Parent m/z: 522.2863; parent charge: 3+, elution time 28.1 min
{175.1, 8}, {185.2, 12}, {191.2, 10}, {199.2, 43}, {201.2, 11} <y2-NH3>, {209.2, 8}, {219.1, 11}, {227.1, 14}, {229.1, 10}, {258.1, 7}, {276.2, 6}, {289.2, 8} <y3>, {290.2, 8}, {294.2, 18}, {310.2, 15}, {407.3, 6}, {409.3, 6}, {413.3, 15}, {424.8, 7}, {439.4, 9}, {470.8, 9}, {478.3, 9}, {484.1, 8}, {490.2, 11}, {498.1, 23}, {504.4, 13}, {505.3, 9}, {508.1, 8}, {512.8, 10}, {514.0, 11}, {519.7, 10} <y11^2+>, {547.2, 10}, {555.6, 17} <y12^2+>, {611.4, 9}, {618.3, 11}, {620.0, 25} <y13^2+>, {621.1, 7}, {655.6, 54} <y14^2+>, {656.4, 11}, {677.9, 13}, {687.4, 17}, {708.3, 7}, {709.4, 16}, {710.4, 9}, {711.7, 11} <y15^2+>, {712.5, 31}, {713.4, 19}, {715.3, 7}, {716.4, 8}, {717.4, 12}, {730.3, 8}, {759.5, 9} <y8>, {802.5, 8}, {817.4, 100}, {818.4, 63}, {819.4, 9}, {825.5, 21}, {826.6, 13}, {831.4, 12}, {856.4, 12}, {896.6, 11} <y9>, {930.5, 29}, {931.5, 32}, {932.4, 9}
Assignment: AALAEAAAHSQALAAAK, 0.99
Mods: none; Explained intensity: 16%; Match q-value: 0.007; Observed mass: 1563.837 Da; Residues whose order the peaks leave open: S10-A14, A15-K17

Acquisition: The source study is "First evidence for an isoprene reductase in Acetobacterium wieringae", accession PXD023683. Sample details: organism: enrichment culture (Acetobacterium wieringae and Comamonas sp.); material: cells; medium: H2/bicarbonate minimal medium; treatment: no isoprene; time: 10 days. Cleaved with trypsin. The measurements used Orbitrap Fusion Lumos as the mass spectrometer and HCD for fragmentation. Low-resolution MS/MS; allow 0.5 m/z on fragment masses.